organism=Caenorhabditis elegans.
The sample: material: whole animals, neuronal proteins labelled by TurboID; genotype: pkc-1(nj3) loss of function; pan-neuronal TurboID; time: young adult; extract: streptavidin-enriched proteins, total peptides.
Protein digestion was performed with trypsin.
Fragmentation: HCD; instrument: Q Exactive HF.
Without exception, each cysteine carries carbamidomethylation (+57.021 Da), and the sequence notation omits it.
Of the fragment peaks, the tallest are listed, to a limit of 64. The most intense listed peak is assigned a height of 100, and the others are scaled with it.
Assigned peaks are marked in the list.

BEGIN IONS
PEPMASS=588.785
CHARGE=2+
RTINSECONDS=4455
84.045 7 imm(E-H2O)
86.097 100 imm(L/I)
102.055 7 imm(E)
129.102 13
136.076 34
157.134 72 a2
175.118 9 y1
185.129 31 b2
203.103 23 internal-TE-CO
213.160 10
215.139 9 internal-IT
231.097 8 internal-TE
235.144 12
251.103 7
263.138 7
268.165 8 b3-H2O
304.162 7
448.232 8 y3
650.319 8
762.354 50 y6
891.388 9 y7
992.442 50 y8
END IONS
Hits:
1. AITEAQDSWR | high
Modified residues: none; Chemical formula: C50H77N15O18; Source protein: 6-phosphogluconate dehydrogenase, decarboxylating (T25B9.9, Q17761); Residues: 399-408; Taxon: Caenorhabditis elegans; Order not shown by the fragments: A1-I2, A5-D7, S8-W9